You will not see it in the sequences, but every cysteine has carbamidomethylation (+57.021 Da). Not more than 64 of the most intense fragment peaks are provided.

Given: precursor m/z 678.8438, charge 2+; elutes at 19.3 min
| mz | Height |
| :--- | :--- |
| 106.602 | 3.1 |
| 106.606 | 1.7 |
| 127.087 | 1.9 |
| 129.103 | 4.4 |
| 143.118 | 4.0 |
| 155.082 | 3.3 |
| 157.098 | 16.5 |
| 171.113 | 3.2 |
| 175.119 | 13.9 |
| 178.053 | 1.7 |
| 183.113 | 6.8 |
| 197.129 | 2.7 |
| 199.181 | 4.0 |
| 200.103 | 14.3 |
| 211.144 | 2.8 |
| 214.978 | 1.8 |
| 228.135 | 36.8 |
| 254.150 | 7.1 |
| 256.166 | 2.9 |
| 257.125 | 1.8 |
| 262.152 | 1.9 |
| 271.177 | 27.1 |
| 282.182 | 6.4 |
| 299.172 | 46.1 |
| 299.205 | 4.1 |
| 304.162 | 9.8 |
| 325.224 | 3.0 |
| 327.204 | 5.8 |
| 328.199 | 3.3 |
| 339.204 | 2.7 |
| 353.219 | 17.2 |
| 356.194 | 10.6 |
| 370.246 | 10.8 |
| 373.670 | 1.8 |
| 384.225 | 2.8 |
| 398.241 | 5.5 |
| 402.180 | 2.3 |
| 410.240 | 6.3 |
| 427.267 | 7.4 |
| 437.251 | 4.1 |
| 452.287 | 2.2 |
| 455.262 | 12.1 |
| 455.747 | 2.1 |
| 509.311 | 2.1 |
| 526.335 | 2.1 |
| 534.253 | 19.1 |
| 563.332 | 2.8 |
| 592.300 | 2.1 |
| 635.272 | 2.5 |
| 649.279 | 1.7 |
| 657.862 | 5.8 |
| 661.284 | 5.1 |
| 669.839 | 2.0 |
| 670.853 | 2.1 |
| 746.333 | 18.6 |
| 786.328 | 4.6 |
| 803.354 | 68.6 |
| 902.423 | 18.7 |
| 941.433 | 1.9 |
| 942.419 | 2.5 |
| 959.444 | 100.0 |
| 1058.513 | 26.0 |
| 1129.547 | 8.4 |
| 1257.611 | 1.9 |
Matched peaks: 175.119: y1, 304.162: y2, 534.253: y4, 649.279: y5, 746.333: y6, 803.354: y7, 402.180: y7 2+, 902.423: y8, 959.444: y9, 1058.513: y10, 1129.547: y11, 1257.611: y13, 157.098: b2, 228.135: b3, 299.172: b4, 398.241: b5, 455.262: b6, 786.328: y7-NH3, 941.433: y9-H2O, 942.419: y9-NH3, 437.251: b6-H2O, 129.103: a2, 271.177: a4, 370.246: a5, 427.267: a6, 669.839: precursor-H2O 2+, 127.087: int(GP-CO), 143.118: int(AV-CO), 155.082: int(GP), 171.113: int(AV), 200.103: int(GAA), 254.150: int(VGP), 256.166: int(VGV), 327.204: int(AVGV)
Likeliest peptide: VGAAVGVGPDTEER
Confidence in the match: 99%
Monoisotopic mass: 1355.6681 Da
Precursor mass error: +3.6 ppm
Cleavages seen: 12 of 13
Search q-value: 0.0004
Measured neutral mass: 1355.673 Da

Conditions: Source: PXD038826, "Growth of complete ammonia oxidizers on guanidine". Sample: Candidatus Nitrospira inopinata. Proteomics of the comammox bacterium Nitrospira inopinata grown on guanidine or ammonium as sole substrate. The design compares protein expression between the two substrate treatments, with replicate cultures. Proteolytic enzyme: trypsin. How were the spectra acquired? On Q Exactive HF, using HCD.